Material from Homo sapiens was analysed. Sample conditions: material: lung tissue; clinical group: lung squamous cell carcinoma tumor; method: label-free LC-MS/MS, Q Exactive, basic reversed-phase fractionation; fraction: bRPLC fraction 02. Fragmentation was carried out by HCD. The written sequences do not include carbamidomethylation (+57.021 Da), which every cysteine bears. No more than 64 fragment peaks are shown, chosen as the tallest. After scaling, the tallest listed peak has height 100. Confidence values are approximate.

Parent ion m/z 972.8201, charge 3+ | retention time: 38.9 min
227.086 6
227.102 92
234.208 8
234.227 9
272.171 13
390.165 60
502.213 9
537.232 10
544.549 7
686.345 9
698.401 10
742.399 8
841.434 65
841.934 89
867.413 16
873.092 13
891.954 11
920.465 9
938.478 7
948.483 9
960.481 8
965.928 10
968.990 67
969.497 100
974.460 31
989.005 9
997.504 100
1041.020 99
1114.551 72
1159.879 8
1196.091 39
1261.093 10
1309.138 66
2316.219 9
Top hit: SVIPEYFSGPGTPLTGNAATEEVRGNPR, 90%
Molecular formula: C127H198N36O43 | Mass error: -1.0 ppm | Order not fixed by the main ion series: S1-I3, P4-E5, P13-E22, V23-N26, P27-R28
Peak labels:
227.086 6 unassigned
227.102 92 int PE
234.208 8 unassigned
234.227 9 unassigned
272.171 13 y2
390.165 60 int PEY
502.213 9 unassigned
537.232 10 int PEYF
544.549 7 unassigned
686.345 9 unassigned
698.401 10 y6
742.399 8 unassigned
841.434 65 y16++
841.934 89 y16++ M+1
867.413 16 unassigned
873.092 13 y25+++
891.954 11 y17++
920.465 9 y18++
938.478 7 y8-H2O
948.483 9 unassigned
960.481 8 y19-NH3++
965.928 10 unassigned
968.990 67 y19++
969.497 100 y19++ M+1
974.460 31 unassigned
989.005 9 y20-NH3++
997.504 100 y20++
1041.020 99 y21++
1114.551 72 y22++
1159.879 8 unassigned
1196.091 39 y23++
1261.093 10 unassigned
1309.138 66 y25++
2316.219 9 unassigned